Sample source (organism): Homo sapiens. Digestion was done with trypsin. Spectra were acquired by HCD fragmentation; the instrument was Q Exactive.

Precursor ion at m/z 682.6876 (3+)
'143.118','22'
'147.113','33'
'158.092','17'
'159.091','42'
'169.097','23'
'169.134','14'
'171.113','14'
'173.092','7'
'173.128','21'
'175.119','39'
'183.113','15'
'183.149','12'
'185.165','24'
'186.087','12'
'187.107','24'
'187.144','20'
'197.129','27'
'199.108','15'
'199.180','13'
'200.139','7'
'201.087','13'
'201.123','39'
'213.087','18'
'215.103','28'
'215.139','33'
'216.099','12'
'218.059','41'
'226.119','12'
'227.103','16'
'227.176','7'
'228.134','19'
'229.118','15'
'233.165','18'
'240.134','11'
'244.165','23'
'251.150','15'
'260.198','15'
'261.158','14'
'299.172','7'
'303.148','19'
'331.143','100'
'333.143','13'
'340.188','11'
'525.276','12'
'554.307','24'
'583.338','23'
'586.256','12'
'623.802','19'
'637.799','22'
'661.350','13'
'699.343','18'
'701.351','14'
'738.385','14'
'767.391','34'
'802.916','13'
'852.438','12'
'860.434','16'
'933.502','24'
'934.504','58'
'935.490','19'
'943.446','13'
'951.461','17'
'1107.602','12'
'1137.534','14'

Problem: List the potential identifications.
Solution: {"VDINAPDVDVRGPDWHLK": "secure"}

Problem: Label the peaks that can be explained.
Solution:
- 147.113: y1
- 260.198: y2
- 583.338: y4
- 852.438: y7
- 1107.602: y9
- 554.307: y9++
- 661.350: y11++
- 767.391: y13++
- 802.916: y14++
- 215.103: b2
- 187.107: a2
- 299.172: int(INA)
- 159.091: immonium W

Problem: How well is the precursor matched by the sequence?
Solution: Theoretical m/z = 682.6850, thus error = +3.9 ppm.